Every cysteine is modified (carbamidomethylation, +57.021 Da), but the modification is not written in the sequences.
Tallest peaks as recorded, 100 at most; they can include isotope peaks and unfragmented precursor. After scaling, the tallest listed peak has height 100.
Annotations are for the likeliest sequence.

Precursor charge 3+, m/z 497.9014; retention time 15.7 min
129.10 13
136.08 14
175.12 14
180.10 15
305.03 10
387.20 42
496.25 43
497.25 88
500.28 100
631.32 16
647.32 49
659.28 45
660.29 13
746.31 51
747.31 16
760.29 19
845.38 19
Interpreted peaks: 175.12 -> y1, 496.25 -> y4, 659.28 -> y5, 746.31 -> y6, 845.38 -> y7, 387.20 -> b3, 500.28 -> b4, 647.32 -> b5, 136.08 -> imm(Y), 660.29 -> y5 M+1, 747.31 -> y6 M+1
Interpretation: RTELM[Oxidation]VSM[Dioxidation]GYTR [90%]
PTMs: oxidation on M5 and dioxidation on M8; Formula: C60H102N18O22S2; Error: -2.3 ppm; Share of listed intensity explained: 72%; Cleavages seen: 7 of 11; Neutral mass: 1490.682 Da

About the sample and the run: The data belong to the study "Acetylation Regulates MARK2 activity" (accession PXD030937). organism=Homo sapiens. Recorded for this sample: strain: 293A; material: immunopurified MARK2 gel band from transfected cells; genotype: MARK2-K82R (kinase inactive) overexpression. The peptides come from proteins digested with trypsin. The instrument in this experiment was Q Exactive HF; ions were fragmented by HCD.